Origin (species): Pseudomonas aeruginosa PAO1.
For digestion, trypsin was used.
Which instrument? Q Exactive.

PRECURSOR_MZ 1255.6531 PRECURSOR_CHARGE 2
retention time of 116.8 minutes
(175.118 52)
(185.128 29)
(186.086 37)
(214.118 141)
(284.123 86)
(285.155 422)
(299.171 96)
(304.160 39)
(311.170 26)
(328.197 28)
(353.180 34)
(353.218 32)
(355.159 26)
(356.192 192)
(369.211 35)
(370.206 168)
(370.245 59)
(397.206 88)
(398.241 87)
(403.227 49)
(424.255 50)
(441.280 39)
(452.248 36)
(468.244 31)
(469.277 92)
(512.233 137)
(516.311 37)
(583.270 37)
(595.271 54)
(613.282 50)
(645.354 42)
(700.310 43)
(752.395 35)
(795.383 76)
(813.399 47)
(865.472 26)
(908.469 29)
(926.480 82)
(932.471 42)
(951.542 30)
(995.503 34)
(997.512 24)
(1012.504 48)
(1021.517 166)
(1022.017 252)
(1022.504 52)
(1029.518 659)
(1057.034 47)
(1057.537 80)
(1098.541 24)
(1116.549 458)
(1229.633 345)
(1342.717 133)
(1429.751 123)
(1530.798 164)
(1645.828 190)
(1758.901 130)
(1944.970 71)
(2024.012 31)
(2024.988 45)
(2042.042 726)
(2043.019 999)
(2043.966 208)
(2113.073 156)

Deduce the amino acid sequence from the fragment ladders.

For the precursor at m/z 1255.6531 in charge state 2+, the neutral mass is 2509.292 Da.

y series from the C-terminal end, starting value H2O + H+ (19.018):
y1 175.118: +156.100 = R
y2 304.160: +129.042 = E
y3 403.227: +99.067 = V
y4 516.311: +113.084 = L/I
y5 645.354: +129.043 = E
y? 932.471: +287.117 = a gap that may be T + W (this step gives no order)
y? 1029.518: +97.047 = P
y? 1116.549: +87.031 = S
y? 1229.633: +113.084 = L/I
y? 1342.717: +113.084 = L/I
y? 1429.751: +87.034 = S
y? 1530.798: +101.047 = T
y? 1645.828: +115.030 = D
y? 1758.901: +113.073 = L/I
y? 1944.970: +186.069 = a gap that may be W, or A + D, or E + G (this step gives no order)
y? 2042.042: +97.072 = P
y? 2113.073: +71.031 = A
Remainder from the last y ion to MH+: 397.23 = a gap, left open

Stepping through the b ions from the N-terminus, beginning from a proton (1.007):
b2 214.118: +213.111 = a gap that may be G + R, or N + V (this step gives no order)
b3 285.155: +71.037 = A
b4 398.241: +113.086 = L/I
b5 469.277: +71.036 = A
b? 752.395: +283.118 = a gap that may be P + W (this step gives no order)
b? 865.472: +113.077 = L/I

That gives (213.111 Da)ALAP(186.069 Da)LDTSLLSP(287.117 Da)ELVER; these steps do not settle the rest. Any L could be I.

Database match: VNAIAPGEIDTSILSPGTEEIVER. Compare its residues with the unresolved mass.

213.111 = VN (calculated 213.111)
186.069 = GE (calculated 186.064)
287.117 = GTE (calculated 287.112)
The whole peptide comes to 2509.291 Da, against 2509.292 measured.

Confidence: 99%
Explained peaks:
175.118  y1
304.160  y2
403.227  y3
516.311  y4
645.354  y5
932.471  y8
1029.518  y9
1116.549  y10
1229.633  y11
1342.717  y12
1429.751  y13
1530.798  y14
1645.828  y15
1758.901  y16
1944.970  y18
2042.042  y19
1021.517  y19^2+
2113.073  y20
1057.034  y20^2+
214.118  b2
285.155  b3
398.241  b4
469.277  b5
752.395  b8
865.472  b9
1012.504  y9-NH3
1098.541  y10-H2O
2024.012  y19-H2O
2024.988  y19-NH3
452.248  b5-NH3
370.245  a4
441.280  a5
185.128  int AI
186.086  int NA
284.123  int PGE
299.171  int NAI
353.218  int AIAP
355.159  int APGE
370.206  int NAIA
397.206  int PGEI
512.233  int PGEID
613.282  int PGEIDT
1022.017  y19^2+ M+1
1057.537  y20^2+ M+1